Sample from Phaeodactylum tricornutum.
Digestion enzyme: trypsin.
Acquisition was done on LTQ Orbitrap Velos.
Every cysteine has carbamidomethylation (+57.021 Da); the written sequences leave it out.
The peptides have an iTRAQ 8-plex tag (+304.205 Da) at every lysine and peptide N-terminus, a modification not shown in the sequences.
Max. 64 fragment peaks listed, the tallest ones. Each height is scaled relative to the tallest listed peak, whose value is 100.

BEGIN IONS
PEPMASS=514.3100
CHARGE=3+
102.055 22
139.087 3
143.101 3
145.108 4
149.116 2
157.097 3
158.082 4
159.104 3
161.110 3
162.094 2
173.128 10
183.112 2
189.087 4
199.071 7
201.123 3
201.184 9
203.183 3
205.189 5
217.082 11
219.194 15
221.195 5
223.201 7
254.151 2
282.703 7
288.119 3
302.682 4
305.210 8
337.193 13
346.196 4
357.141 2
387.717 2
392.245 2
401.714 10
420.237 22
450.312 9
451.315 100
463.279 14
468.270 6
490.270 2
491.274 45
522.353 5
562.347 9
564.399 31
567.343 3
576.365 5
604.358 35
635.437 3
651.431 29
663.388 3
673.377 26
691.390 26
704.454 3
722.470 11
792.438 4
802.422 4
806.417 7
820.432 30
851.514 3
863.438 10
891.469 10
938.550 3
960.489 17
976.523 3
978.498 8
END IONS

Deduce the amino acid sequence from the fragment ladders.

The precursor at m/z 514.3100 with charge 3+ has a neutral mass of 1539.908 Da.

Beginning at water plus a proton (19.018), read the y ions from the C-terminus:
y1 451.315: +432.297 = K(+304.21)
y2 564.399: +113.084 = L/I
y3 651.431: +87.032 = S
y4 722.470: +71.039 = A
From: last y ion; to: whole peptide (MH+); difference: 818.45 = a gap of unknown composition

b ions read from the N-terminal end; the starting point is a proton (1.007):
b1 420.237: +419.230 = D with the terminal +304.21
b2 491.274: +71.037 = A
b3 604.358: +113.084 = L/I
b4 691.390: +87.032 = S

The complement of y 722.470 lies 128.06 from b 691.390: Q

Peptide matched to the spectrum: DALSQASLK, computed mass 1539.908 Da. Caveat: nothing in these steps tells L from I.

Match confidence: confident
Fragment matches:
ion	m/z
y1	451.315
b2	491.274
b3	604.358
y2	564.399
y3	651.431
b4-H2O	673.377
b4	691.390
b1	420.237
b7-NH3	960.489
a2	463.279
y4	722.470
internal LS-CO	173.128
intact tag	305.210
y2²⁺	282.703
a3	576.365
b5-NH3	802.422
y4-H2O	704.454
internal LS	201.123
a1	392.245
internal LS-H2O	183.112